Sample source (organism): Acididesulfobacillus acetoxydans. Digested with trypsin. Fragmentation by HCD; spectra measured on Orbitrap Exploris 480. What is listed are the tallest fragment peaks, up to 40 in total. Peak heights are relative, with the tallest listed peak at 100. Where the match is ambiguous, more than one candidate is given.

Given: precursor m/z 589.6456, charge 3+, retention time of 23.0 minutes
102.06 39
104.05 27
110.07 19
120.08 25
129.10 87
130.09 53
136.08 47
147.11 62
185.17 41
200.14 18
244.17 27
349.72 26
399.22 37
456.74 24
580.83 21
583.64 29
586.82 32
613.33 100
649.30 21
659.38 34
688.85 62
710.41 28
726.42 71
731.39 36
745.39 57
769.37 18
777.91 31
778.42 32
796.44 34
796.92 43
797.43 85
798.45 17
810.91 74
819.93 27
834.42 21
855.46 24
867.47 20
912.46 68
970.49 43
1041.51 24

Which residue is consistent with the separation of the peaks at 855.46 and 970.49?
Difference 115.03, in line with aspartate (D) (residue mass 115.03).

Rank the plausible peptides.
1) VIRDELEDSYRLMK 0.99

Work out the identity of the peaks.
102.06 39 immonium E
104.05 27 immonium M
110.07 19 unassigned
120.08 25 unassigned
129.10 87 y1-H2O+
130.09 53 y1-NH3+
136.08 47 immonium Y
147.11 62 y1+
185.17 41 a2+
200.14 18 unassigned
244.17 27 unassigned
349.72 26 unassigned
399.22 37 y6++
456.74 24 y7++
580.83 21 unassigned
583.64 29 precursor-H2O+++
586.82 32 unassigned
613.33 100 b5+
649.30 21 unassigned
659.38 34 unassigned
688.85 62 b11++
710.41 28 y5+
726.42 71 b6+
731.39 36 unassigned
745.39 57 b12++
769.37 18 y12-NH3++
777.91 31 unassigned
778.42 32 unassigned
796.44 34 unassigned
796.92 43 unassigned
797.43 85 y6+
798.45 17 unassigned
810.91 74 b13++
819.93 27 unassigned
834.42 21 y13++
855.46 24 b7+
867.47 20 unassigned
912.46 68 y7+
970.49 43 b8+
1041.51 24 y8+

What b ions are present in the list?
b5, b6, b7, b8, b11, b12 and b13.